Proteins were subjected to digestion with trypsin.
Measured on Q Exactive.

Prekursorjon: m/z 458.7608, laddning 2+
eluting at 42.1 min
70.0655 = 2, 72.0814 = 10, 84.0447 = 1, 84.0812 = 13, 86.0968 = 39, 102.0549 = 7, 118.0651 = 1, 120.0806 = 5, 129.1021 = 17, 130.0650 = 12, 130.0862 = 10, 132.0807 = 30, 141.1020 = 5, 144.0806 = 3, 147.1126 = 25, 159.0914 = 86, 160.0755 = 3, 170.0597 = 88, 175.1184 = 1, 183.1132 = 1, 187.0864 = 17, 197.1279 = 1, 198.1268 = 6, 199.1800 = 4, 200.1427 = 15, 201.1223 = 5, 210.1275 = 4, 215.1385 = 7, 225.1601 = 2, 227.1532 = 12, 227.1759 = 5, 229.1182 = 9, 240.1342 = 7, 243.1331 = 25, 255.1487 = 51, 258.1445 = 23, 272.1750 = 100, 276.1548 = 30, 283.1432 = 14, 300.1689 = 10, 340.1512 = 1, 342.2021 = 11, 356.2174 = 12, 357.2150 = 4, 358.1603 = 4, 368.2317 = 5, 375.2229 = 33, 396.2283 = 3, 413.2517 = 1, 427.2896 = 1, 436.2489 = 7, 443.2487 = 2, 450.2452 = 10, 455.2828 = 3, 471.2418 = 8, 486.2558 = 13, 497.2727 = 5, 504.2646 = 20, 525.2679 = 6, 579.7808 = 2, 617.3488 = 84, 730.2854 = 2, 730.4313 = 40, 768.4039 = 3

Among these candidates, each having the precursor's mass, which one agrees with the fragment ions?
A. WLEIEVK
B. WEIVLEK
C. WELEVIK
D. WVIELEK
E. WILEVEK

Answer: E
A count of matched b and y ions gives 5 for A, 3 for B, 2 for C, 3 for D and 8 for E.

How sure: almost certain, 99%
Assigned peaks: 72.0814 -> V immonium | 84.0447 -> E-H2O immonium | 84.0812 -> K-NH3 immonium | 86.0968 -> L/I immonium | 102.0549 -> E immonium | 129.1021 -> y(1)-H2O+ | 130.0862 -> y(1)-NH3+ | 147.1126 -> y(1)+ | 159.0914 -> W immonium | 199.1800 -> IL-CO internal | 201.1223 -> EV-CO internal | 215.1385 -> LE-CO internal | 227.1759 -> IL internal | 229.1182 -> EV internal | 243.1331 -> LE internal | 258.1445 -> y(2)-H2O+ | 272.1750 -> a(2)+ | 276.1548 -> y(2)+ | 300.1689 -> b(2)+ | 340.1512 -> EVE-H2O internal | 342.2021 -> LEV internal | 356.2174 -> ILE internal | 357.2150 -> y(3)-H2O+ | 358.1603 -> EVE internal | 375.2229 -> y(3)+ | 413.2517 -> b(3)+ | 450.2452 -> parent-NH3++ | 455.2828 -> ILEV internal | 471.2418 -> LEVE internal | 486.2558 -> y(4)-H2O+ | 504.2646 -> y(4)+ | 617.3488 -> y(5)+ | 730.4313 -> y(6)+